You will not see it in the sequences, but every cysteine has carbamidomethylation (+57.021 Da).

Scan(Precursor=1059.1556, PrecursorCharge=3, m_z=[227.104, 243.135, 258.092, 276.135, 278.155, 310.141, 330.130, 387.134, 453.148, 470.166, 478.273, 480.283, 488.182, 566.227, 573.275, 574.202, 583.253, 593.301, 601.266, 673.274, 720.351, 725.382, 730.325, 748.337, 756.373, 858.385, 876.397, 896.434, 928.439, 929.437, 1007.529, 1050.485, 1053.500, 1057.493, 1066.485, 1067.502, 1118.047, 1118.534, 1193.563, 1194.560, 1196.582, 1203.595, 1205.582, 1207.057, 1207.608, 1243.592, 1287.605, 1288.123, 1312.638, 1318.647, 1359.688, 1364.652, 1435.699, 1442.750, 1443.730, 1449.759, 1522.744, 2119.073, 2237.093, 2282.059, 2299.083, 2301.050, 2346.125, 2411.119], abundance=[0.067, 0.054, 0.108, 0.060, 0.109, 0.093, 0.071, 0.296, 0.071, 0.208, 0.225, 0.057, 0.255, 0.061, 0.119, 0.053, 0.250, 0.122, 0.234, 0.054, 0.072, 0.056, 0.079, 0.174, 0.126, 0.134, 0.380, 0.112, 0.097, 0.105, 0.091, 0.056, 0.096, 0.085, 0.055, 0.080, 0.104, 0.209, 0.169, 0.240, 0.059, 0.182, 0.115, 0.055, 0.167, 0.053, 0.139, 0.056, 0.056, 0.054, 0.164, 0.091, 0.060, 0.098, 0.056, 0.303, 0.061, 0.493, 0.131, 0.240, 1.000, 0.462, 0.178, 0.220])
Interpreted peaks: b2+ (258.092), y2+ (278.155), b3+ (387.134), b4-H2O+ (470.166), y4+ (478.273), b4+ (488.182), a5+ (573.275), b5-H2O+ (583.253), y5+ (593.301), b5+ (601.266), b6-H2O+ (730.325), b6+ (748.337), y6+ (756.373), b7-H2O+ (858.385), b7+ (876.397), y8+ (928.439), y8+ 13C (929.437), precursor-NH3+++ (1053.500), y9+ (1057.493), y10+ (1194.560), y22-H2O++ (1205.582), y23++ (1288.123), y12+ (1364.652), y13+ (1435.699), y14+ (1522.744), y21-H2O+ (2282.059), y22-NH3+ (2411.119)
Proposed peptide: CPETLFQPSFIGM(ox)ESAGIHETAYN(deam)SIMK
Match probability: 55%
Next best: CPETLFQP(ox)SFIGMESAGIHETAYN(deam)SIMK [45%]

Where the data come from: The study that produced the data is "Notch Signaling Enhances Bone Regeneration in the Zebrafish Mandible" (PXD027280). Material from Danio rerio was analysed. Recorded for this sample: material: regenerating mandible tissue. Protease for the digest: trypsin. Measurements were performed with Q Exactive HF as the instrument. Multiply charged fragments may be listed at their singly charged m/z, since the data were charge-deconvoluted.